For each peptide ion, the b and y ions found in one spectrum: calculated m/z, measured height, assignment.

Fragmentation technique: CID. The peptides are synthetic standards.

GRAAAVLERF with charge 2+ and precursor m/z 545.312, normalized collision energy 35
166.086 44 y1
214.124 174 b5^2
214.130 174 b2
285.167 65 b3
320.200 23 b7^2
322.187 564 y2
332.195 5 y5^2
356.204 31 b4
384.722 9 b8^2
403.232 6 y7^2
427.241 100 b5
438.751 8 y8^2
451.230 128 y3
462.772 930 b9^2
516.801 121 y9^2
526.310 442 b6
564.314 304 y4
639.394 485 b7
663.382 307 y5
734.420 334 y6
768.436 999 b8
805.457 318 y7
876.494 694 y8
924.537 19 b9

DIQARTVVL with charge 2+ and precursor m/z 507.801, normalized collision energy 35
229.118 45 b2
231.170 276 y2
292.661 1 b5^2
294.197 1 y5^2
330.239 9 y3
343.185 2 b6^2
357.177 39 b3
392.719 107 b7^2
393.745 140 y7^2
428.214 153 b4
431.286 25 y4
442.253 999 b8^2
584.315 47 b5
587.388 34 y5
658.425 85 y6
685.363 27 b6
784.431 570 b7
786.483 120 y7
883.500 266 b8

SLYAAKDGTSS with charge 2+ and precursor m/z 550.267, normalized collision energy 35
193.082 35 y2
201.123 206 b2
294.130 9 y3
333.159 2 y7^2
351.151 8 y4
364.187 337 b3
375.195 1 b7^2
435.224 238 b4
450.209 999 y9^2
466.178 77 y5
497.746 117 b10^2
506.261 217 b5
594.273 302 y6
634.356 44 b6
665.310 556 y7
736.347 590 y8
749.383 16 b7
806.404 27 b8
899.411 912 y9
907.452 158 b9
994.484 21 b10

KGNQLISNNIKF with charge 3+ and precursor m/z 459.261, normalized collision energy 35
166.086 192 y1
186.124 6 b2
204.136 2 y3^2
214.616 6 b4^2
261.158 5 y4^2
271.158 74 b5^2
294.181 106 y2
300.167 10 b3
318.179 21 y5^2
327.700 248 b6^2
361.695 150 y6^2
371.216 65 b7^2
407.265 53 y3
418.237 70 y7^2
428.225 133 b4
428.238 133 b8^2
474.779 13 y8^2
485.259 54 b9^2
521.308 43 y4
538.809 19 y9^2
541.309 411 b5
541.801 411 b10^2
595.830 36 y10^2
605.849 999 b11^2
624.341 58 y11^2
635.351 44 y5
654.393 95 b6
722.383 323 y6
741.425 12 b7
835.467 60 y7
855.468 3 b8
948.551 1 y8
969.511 3 b9
1082.595 66 b10

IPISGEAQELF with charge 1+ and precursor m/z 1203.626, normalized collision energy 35
408.213 6 y3
411.260 15 b4
468.282 10 b5
536.271 19 y4
597.324 120 b6
607.309 15 y5
668.361 124 b7
736.351 18 y6
793.373 34 y7
796.420 227 b8
880.405 98 y8
925.463 999 b9
993.489 72 y9
1038.547 966 b10
1090.542 129 y10

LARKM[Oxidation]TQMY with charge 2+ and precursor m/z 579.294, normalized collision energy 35
182.081 108 y1
185.128 25 b2
235.166 8 b4^2
308.684 11 b5^2
313.122 139 y2
341.230 70 b3
359.207 27 b6^2
409.183 24 y6^2
423.237 146 b7^2
441.180 47 y3
469.325 96 b4
487.233 60 y7^2
488.757 999 b8^2
542.228 31 y4
616.360 113 b5
689.263 46 y5
717.408 62 b6
817.358 49 y6
845.466 180 b7
973.459 7 y7
976.507 54 b8
1044.496 1 y8

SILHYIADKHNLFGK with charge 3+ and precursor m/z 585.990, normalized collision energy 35
176.105 1 y3^2
201.123 60 b2
204.134 24 y2
226.137 13 b4^2
307.668 1 b5^2
314.207 18 b3
351.203 45 y3
358.198 252 y6^2
364.211 3 b6^2
422.245 369 y7^2
451.266 65 b4
457.243 8 b8^2
464.287 35 y4
479.759 24 y8^2
521.290 16 b9^2
571.819 110 y10^2
578.330 98 y5
589.819 4 b10^2
614.330 55 b5
646.841 32 b11^2
653.351 222 y11^2
703.383 63 b12^2
715.389 263 y6
721.881 384 y12^2
727.414 65 b6
778.423 999 y13^2
798.451 42 b7
805.428 99 b14^2
834.965 8 y14^2
843.484 34 y7
913.478 269 b8
958.510 16 y8
1029.548 29 y9
1041.573 68 b9
1142.632 20 y10
1178.632 2 b10
1292.675 1 b11
1305.695 14 y11
1442.754 1 y12

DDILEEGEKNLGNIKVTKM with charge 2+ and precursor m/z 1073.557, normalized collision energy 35
344.145 39 b3
379.201 45 y3
457.229 67 b4
478.269 81 y4
502.302 5 y9^2
515.240 4 b9^2
559.324 9 y10^2
572.262 10 b10^2
586.272 44 b5
606.364 120 y5
623.371 21 y11^2
657.315 44 b12^2
714.336 29 b13^2
715.314 41 b6
716.403 42 y13^2
719.448 44 y6
770.878 50 b14^2
772.336 76 b7
780.924 61 y14^2
833.491 40 y7
845.446 90 y15^2
884.460 160 b16^2
890.513 185 y8
901.379 147 b8
901.988 147 y16^2
934.984 107 b17^2
958.530 474 y17^2
999.031 999 b18^2
1003.597 108 y9
1016.043 423 y18^2
1029.474 58 b9

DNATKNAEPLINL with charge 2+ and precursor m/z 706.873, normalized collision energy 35
230.077 18 b2
246.145 126 y2
301.114 15 b3
358.172 3 b7^2
359.229 57 y3
402.162 33 b4
471.220 19 b9^2
472.313 9 y4
506.295 4 y9^2
527.762 85 b10^2
530.257 25 b5
569.366 955 y5
584.304 266 b11^2
592.338 29 y11^2
641.325 191 b12^2
644.300 24 b6
698.408 170 y6
715.337 42 b7
769.445 11 y7
844.380 999 b8
883.488 40 y8
941.432 12 b9
1011.583 36 y9
1054.516 155 b10
1112.631 32 y10
1167.600 492 b11
1183.668 23 y11
1281.643 2 b12

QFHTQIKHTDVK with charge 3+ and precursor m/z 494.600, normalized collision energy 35
147.113 37 y1
181.108 1 y3^2
207.100 1 b3^2
246.181 999 y2
276.134 12 b2
300.161 33 y5^2
321.653 5 b5^2
361.208 4 y3
364.208 6 y6^2
378.195 2 b6^2
413.193 9 b3
442.243 9 b7^2
462.256 36 y4
510.772 7 b8^2
514.241 3 b4
535.304 85 y9^2
599.315 41 y5
603.833 145 y10^2
618.810 921 b10^2
642.299 15 b5
668.344 61 b11^2
677.367 26 y11^2
727.410 8 y6
755.383 10 b6
840.494 5 y7
883.478 8 b7
968.552 1 y8
1020.537 1 b8
1069.600 1 y9

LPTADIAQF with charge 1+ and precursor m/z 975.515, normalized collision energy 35
294.145 21 y2
312.192 8 b3
365.182 37 y3
383.229 45 b4
478.266 24 y4
498.256 420 b5
593.293 197 y5
611.340 563 b6
664.330 211 y6
682.377 516 b7
765.378 71 y7
810.436 999 b8
862.430 103 y8